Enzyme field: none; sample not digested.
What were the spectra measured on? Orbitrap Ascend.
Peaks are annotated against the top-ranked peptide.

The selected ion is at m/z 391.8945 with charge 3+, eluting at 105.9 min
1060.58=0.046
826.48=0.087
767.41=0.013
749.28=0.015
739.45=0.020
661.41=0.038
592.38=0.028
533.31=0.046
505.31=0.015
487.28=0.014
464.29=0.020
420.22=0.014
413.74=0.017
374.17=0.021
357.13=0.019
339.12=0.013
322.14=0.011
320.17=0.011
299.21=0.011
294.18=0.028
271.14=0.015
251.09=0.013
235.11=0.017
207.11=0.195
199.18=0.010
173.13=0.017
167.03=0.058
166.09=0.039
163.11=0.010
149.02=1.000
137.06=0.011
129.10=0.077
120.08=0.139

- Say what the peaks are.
  120.08,imm. F
826.48,y7+
1060.58,y9+
166.09,y1+
294.18,y2+
592.38,y5+
464.29,y4+
739.45,y6+
413.74,y7++
173.13,a2+
420.22,SFKG internal
487.28,y8++
767.41,b7+
322.14,SFS internal
299.21,KGI internal

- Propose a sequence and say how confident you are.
  1. ISFSFKGIKF	firm